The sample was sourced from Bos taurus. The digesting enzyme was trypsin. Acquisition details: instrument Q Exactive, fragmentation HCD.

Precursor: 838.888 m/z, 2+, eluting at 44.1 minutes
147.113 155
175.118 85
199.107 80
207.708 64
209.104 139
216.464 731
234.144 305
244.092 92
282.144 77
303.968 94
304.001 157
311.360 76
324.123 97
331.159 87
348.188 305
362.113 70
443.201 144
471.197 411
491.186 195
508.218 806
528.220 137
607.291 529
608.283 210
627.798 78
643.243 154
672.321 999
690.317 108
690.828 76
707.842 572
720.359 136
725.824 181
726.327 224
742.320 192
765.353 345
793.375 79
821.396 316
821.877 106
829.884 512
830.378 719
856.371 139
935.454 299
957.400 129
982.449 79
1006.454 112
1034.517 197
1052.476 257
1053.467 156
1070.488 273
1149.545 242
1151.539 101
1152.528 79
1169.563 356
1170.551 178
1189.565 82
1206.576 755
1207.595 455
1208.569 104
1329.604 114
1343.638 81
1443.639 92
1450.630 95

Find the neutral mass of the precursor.
It comes to 1675.761 Da, via (m/z − 1.00728) × 2.

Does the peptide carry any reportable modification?
Reportable modification: yes; deamidation on N2 and carbamidomethylation on C12.

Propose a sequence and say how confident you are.
FN(deam)AHGDVNTIVC(cam)NSK - 0.99

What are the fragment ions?
y1: 147.113
int. AH: 209.104
y2: 234.144
y3-NH3: 331.159
y3: 348.188
int. C(cam)NS: 362.113
a4: 443.201
b4: 471.197
y4-NH3: 491.186
y4: 508.218
b5: 528.220
y5: 607.291
b6: 643.243
y12++: 672.321
y13++: 707.842
y6: 720.359
b7: 742.320
y14++: 765.353
parent-H2O++: 829.884
parent-NH3++: 830.378
b8: 856.371
y8: 935.454
b9: 957.400
y9: 1034.517
b10-H2O: 1052.476
b10-NH3: 1053.467
b10: 1070.488
y10: 1149.545
b11-H2O: 1151.539
b11-NH3: 1152.528
b11: 1169.563
y11-NH3: 1189.565
y11: 1206.576
b12: 1329.604
y12: 1343.638
b13: 1443.639